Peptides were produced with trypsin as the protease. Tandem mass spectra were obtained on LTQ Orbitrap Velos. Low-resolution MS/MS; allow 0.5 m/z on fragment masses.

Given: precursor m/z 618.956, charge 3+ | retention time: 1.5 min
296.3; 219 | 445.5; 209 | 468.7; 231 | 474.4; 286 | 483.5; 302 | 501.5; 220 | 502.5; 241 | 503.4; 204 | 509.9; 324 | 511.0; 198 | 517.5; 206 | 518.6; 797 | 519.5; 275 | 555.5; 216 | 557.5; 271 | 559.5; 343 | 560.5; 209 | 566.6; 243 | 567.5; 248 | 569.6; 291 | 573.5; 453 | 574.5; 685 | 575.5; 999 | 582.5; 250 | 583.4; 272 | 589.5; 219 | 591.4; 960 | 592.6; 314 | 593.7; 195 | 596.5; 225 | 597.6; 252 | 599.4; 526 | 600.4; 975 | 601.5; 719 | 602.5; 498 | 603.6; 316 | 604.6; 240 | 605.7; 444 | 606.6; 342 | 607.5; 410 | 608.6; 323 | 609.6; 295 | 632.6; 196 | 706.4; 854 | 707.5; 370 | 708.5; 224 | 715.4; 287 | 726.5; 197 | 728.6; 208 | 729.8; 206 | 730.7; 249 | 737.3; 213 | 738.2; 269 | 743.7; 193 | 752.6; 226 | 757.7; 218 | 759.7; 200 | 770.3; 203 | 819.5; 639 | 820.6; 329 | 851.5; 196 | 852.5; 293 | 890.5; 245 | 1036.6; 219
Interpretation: W[+31.9898]EDQFNLALDPFTAR 70% or other 30%
Precursor neutral mass: 1853.846 Da
Ions assigned: y(5)++ or b(4)++ at 296.3, b(7)-H2O++ at 474.4, b(7)++ at 483.5, y(9)++ at 502.5, b(8)-H2O++ at 509.9, y(10)++ at 559.5, b(9)-H2O++ at 566.6, b(9)++ at 575.5, y(5) at 591.4, y(5) 13C at 592.6, y(6) at 706.4, y(6) 13C at 707.5, y(7) at 819.5, y(7) 13C at 820.6, b(6) at 852.5, y(8) at 890.5, b(8) at 1036.6